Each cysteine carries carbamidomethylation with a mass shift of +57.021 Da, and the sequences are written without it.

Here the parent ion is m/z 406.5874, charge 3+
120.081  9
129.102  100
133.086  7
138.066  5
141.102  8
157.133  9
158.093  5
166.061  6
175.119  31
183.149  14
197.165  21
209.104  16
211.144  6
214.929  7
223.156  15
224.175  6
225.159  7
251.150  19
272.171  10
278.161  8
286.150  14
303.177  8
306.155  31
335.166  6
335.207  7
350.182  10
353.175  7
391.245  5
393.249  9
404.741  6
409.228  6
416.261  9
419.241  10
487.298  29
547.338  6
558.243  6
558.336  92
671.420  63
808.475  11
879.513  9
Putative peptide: KLPAHLAAIQR
Assignment confidence: 99%
Mods: none
Molecular formula: C55H96N18O13
Monoisotopic mass: 1216.7404 Da
Backbone bonds with an ion: 8 of 10
Protein's organism: Aspergillus fumigatus
Measured neutral mass: 1216.740 Da
Fragment annotation:
- 158.093: y1-NH3+
- 175.119: y1+
- 183.149: internal LP-CO
- 209.104: internal AH
- 211.144: internal LP
- 223.156: internal HL-CO
- 224.175: b2-H2O+
- 225.159: b2-NH3+
- 251.150: internal HL
- 286.150: y2-NH3+
- 303.177: y2+
- 306.155: internal PAH
- 393.249: b4-NH3+
- 404.741: y7++
- 416.261: y3+
- 419.241: internal LPAH
- 487.298: y4+
- 547.338: b5+
- 558.336: y5+
- 671.420: y6+
- 808.475: y7+
- 879.513: y8+

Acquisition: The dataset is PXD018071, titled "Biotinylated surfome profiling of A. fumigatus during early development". The sample derives from Aspergillus fumigatus CEA10. Experimental condition: strain: CEA10; extract: SDS buffer extract. Proteolytic enzyme: trypsin. The instrument used was Q Exactive HF.